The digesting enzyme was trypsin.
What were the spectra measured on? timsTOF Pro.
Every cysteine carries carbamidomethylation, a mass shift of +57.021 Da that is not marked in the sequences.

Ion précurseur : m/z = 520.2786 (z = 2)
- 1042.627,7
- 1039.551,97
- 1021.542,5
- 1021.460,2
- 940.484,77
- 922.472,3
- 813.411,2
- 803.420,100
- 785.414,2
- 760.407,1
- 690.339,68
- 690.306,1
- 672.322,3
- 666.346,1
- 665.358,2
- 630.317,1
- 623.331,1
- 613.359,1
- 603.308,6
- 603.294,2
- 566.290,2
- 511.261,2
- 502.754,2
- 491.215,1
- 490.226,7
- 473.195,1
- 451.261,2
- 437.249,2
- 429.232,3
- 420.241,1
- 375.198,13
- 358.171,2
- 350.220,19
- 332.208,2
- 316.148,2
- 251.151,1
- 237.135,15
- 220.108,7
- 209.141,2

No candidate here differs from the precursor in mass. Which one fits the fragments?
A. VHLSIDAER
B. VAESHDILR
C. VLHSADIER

VHLSIDAER, choice A. Matched b and y ions stand at 10 for A, 1 for B and 5 for C.

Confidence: high, 99%
Peak assignments: [(803.420, "y7"), (1039.551, "p"), (940.484, "y8"), (690.339, "y6"), (350.220, "b3"), (237.135, "b2"), (375.198, "y3"), (490.226, "y4"), (603.308, "y5"), (672.322, "y6-H2O"), (922.472, "y8-H2O"), (429.232, "int(LSID)"), (316.148, "int(SID)"), (437.249, "b4"), (209.141, "a2"), (332.208, "b3-H2O"), (358.171, "y3-NH3"), (665.358, "b6"), (785.414, "y7-H2O"), (473.195, "y4-NH3"), (251.151, "int(HL)")]